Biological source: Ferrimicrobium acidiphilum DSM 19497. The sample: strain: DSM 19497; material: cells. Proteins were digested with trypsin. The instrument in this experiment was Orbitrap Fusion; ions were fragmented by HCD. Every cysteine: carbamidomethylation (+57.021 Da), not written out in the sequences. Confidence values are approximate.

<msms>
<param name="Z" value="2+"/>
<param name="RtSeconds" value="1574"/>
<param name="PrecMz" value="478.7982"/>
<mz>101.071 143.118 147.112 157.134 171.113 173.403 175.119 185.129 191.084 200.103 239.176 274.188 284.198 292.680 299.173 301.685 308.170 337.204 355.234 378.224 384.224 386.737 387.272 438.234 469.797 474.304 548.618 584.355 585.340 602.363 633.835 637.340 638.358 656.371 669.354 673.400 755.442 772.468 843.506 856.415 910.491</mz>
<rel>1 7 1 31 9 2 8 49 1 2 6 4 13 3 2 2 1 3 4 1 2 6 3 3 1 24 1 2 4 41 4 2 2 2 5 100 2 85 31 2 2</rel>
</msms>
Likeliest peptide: LAVAQSLVR - 0.99
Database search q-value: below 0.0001
Source protein: Pyruvate, phosphate dikinase (ppdK, A0A0D8FS54)
Residues: 863-871
Taxon: Ferrimicrobium acidiphilum
Observed mass: 955.582 Da
Residues the ladder does not order: none
Ions assigned: 175.119 is y1, 274.188 is y2, 387.272 is y3, 474.304 is y4, 602.363 is y5, 301.685 is y5++, 673.400 is y6, 337.204 is y6++, 772.468 is y7, 386.737 is y7++, 843.506 is y8, 185.129 is b2, 284.198 is b3, 355.234 is b4, 584.355 is y5-H2O, 585.340 is y5-NH3, 292.680 is y5-H2O++, 656.371 is y6-NH3, 755.442 is y7-NH3, 378.224 is y7-NH3++, 157.134 is a2, 469.797 is prec-H2O++, 143.118 is int. AV-CO, 171.113 is int. AV, 200.103 is int. AQ, 299.173 is int. VAQ, 101.071 is immonium Q